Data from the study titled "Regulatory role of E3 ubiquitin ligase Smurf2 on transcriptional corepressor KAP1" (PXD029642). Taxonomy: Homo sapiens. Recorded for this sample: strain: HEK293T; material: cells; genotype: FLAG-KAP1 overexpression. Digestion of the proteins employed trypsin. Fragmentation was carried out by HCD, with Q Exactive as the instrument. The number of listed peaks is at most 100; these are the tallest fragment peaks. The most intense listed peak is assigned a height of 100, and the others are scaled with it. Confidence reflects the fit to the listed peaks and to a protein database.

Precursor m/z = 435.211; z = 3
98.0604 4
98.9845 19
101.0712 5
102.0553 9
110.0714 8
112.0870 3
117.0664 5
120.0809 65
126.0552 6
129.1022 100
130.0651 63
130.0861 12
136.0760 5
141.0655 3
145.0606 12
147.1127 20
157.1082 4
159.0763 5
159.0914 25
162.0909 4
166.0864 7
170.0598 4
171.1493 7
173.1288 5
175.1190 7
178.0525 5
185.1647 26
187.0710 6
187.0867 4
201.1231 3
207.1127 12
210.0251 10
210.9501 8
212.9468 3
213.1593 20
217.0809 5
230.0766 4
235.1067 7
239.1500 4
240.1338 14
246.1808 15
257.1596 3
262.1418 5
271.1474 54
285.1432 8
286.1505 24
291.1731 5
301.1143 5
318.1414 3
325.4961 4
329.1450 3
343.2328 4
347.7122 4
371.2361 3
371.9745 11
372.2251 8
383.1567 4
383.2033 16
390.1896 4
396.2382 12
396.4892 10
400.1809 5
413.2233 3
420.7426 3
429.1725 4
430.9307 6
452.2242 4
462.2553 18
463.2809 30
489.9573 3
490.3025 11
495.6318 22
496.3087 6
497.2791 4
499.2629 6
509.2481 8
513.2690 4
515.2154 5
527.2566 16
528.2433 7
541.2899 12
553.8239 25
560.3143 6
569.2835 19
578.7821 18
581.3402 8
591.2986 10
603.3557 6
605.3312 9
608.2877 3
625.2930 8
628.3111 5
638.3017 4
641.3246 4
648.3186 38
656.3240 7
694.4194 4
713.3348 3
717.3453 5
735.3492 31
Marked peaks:
mz,ion
147.11,y1 +K
246.18,y2 +V
462.26,y4 +SE
591.30,y5 +E
648.32,y6 +G
735.35,y7 +S
286.15,b2 +RE
383.20,b3 +P
569.28,b4 +W
285.14,b4(2+)
713.33,b6 +SG
129.10,y1-H2O
130.09,y1-NH3
717.35,y7-H2O
638.30,b5-H2O
541.29,a4
102.06,imm E
112.09,imm R-NH3
159.09,imm W
Top hit: REPWSGESEVK
Chance of being right: 0.90
PTMs: none
Chemical formula: C56H86N16O20
Calculated mass: 1302.6204 Da
Explained intensity: 33%
Protein match: Zinc finger protein 480 (ZNF480, Q8WV37)
Location: 83-93
Taxon: Homo sapiens
Order taken from the database: R1-E2, S8-E9